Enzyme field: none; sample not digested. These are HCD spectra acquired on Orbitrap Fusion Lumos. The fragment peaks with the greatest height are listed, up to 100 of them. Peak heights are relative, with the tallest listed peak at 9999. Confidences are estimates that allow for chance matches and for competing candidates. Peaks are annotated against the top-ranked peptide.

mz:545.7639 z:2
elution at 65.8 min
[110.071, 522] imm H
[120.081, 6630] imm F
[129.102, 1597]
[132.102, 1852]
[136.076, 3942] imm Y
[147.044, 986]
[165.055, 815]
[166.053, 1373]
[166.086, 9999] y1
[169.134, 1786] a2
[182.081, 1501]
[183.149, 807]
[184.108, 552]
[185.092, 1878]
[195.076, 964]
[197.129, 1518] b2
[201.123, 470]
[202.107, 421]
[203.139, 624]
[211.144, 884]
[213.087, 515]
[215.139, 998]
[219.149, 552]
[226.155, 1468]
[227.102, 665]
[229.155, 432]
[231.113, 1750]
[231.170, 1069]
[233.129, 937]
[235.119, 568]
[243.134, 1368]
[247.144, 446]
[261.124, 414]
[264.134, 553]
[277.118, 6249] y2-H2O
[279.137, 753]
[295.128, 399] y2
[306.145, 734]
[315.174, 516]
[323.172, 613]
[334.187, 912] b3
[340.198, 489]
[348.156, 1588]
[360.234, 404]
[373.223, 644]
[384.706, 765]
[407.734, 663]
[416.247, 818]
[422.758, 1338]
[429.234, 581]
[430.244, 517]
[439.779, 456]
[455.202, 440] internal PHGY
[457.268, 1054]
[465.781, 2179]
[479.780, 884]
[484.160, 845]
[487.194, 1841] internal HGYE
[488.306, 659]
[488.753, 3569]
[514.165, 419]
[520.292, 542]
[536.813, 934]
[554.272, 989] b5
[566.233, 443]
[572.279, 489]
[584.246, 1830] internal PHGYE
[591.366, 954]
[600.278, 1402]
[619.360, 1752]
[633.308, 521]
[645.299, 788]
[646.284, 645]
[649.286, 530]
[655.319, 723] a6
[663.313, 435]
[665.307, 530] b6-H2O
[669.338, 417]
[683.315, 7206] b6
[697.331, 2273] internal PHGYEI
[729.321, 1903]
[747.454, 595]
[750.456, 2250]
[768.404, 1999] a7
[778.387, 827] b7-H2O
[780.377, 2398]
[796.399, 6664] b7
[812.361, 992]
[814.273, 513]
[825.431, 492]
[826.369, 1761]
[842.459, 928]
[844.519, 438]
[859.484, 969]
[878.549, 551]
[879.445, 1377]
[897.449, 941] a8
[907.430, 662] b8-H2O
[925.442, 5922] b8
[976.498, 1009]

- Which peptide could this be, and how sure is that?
  VPHGYEIEF, 99%
Probably co-isolated: NPKPKFFVL (2+), giving 132.102: y1, 231.170: y2, 340.198: b3, 750.456: y6, 859.484: b7, 878.549: y7